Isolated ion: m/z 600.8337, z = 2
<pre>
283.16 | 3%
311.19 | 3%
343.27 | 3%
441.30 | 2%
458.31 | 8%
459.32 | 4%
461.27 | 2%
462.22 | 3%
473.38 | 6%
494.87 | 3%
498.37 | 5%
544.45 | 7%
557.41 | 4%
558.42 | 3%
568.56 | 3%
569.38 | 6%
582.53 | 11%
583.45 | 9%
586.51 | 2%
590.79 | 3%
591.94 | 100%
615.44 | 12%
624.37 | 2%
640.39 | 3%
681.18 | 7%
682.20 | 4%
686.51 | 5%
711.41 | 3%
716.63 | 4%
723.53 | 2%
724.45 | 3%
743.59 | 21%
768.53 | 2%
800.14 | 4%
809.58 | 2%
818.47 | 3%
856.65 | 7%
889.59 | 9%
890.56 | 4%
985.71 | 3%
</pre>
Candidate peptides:
  QSELGAAAGLGVK: high, 99%
Mods: none | Theoretical neutral mass: 1199.6510 Da | Precursor mass error: +1.5 ppm | Explained intensity: 66% | Bonds covered: 7 of 12 | Measured neutral mass: 1199.653 Da | Order not shown by the fragments: Q1-S2, G9-K13
Interpreted peaks: 591.94 p-18^2, 743.59 y9, 615.44 y7, 458.31 b4, 544.45 y6, 856.65 y10, 569.38 b6-17, 473.38 y5, 686.51 y8, 498.37 b5-17, 640.39 b7-17, 985.71 y11, 711.41 b8-17, 586.51 b6, 441.30 b4-17, 768.53 b9-17

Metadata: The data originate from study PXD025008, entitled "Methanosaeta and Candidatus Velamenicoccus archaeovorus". Sample conditions: run type: fraction series; organism: Methanosaeta and Candidatus Velamenicoccus archaeovorus (enrichment culture); material: cells; medium: methanogenic medium with limonene as carbon source; fraction: gel slice 10. The digest was prepared with trypsin. The mass spectrometer used was LTQ Orbitrap Velos, with CID as the fragmentation method. Fragment tolerance: 0.5 m/z.